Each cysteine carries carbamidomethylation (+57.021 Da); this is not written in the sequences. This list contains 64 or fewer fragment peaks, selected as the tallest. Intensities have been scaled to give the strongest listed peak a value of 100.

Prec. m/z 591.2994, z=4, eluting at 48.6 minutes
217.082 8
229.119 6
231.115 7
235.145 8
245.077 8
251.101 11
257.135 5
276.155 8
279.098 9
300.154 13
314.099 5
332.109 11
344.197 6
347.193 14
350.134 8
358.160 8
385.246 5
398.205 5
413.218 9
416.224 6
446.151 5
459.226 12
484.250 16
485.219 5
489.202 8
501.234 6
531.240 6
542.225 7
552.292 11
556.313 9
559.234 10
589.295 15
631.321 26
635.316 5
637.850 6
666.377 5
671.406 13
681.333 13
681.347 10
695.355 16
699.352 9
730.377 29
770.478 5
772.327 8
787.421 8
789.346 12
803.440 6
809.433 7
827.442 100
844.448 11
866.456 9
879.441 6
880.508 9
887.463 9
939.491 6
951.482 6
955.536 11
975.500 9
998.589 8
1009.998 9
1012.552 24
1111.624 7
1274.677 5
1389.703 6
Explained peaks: 276.155: y2, 347.193: y3, 484.250: y4, 631.321: y5, 730.377: y6, 827.442: y7, 955.536: y8, 1012.552: y9, 1111.624: y10, 556.313: y10^2, 1274.677: y11, 637.850: y11^2, 1389.703: y12, 695.355: y12^2, 787.421: y14^2, 844.448: y15^2, 635.316: y17^3, 1009.998: y18^2, 231.115: b2, 344.197: b3, 459.226: b4, 789.346: b7, 809.433: y7-H2O, 879.441: y16-NH3^2, 772.327: b7-NH3, 217.082: int ES, 229.119: int ID, 245.077: int DE, 251.101: int DY-CO, 279.098: int DY, 300.154: int LAD, 314.099: int DES-H2O, 332.109: int DES, 350.134: int ADY, 358.160: int IDE, 446.151: int DESN, 489.202: int MIDE, 552.292: int PVFHA, 681.333: int PVFHAE
Match: VMIDESNLADYVGKPVFHAEK 99%
Intensity explained: 72%
Neutral mass: 2361.168 Da
Residues whose order the peaks leave open: V1-M2, E5-S6, L8-A9, E20-K21

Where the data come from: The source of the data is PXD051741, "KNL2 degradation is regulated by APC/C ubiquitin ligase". The biological material was derived from Arabidopsis thaliana. Experimental condition: extract: IgG bead affinity purification, in-gel tryptic digest. Peptides were generated by digestion with trypsin. MS used: maXis.